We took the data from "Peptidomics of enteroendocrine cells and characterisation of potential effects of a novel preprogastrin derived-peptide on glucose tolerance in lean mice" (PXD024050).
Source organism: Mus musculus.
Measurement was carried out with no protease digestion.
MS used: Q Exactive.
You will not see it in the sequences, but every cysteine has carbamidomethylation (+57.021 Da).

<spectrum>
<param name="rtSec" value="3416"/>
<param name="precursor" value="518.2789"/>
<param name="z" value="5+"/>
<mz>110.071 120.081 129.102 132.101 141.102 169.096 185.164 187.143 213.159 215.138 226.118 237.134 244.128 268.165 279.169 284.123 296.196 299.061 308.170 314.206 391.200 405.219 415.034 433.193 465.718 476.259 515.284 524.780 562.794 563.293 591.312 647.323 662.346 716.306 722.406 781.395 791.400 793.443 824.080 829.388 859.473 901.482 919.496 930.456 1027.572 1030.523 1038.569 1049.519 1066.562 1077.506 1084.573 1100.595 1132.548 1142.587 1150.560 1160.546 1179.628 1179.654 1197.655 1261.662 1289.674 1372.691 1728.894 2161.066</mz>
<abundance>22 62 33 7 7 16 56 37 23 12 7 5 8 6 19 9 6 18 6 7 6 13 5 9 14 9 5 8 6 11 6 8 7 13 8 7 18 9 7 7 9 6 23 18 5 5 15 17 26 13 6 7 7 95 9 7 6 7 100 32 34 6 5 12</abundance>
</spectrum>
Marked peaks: 132.10 y1; 279.17 y2; 793.44 y7; 515.28 y9++; 1100.60 y10; 1197.66 y11; 1728.89 y16; 2161.07 y20; 213.16 b2; 314.21 b3; 722.41 b7; 859.47 b8; 1027.57 b10; 1142.59 b11; 1179.65 y11-H2O; 296.20 b3-H2O; 562.79 b11-H2O++; 1372.69 b13-H2O; 185.16 a2; 141.10 internal-PA-CO; 169.10 internal-PA; 187.14 internal-TL-CO; 215.14 internal-TL; 237.13 internal-VH; 244.13 internal-DK; 268.17 internal-PAV; 284.12 internal-PAD; 308.17 internal-AVH; 405.22 internal-PAVH; 433.19 internal-ASHH; 476.26 internal-PAVHA; 563.29 internal-PAVHAS; 110.07 imm. H; 120.08 imm. F
Likeliest peptide: LVTLASHHPADFTPAVHASLDKFL - uncertain, 50%; else LVTLASHHPADFTPAVHASLDKFI - uncertain, 50%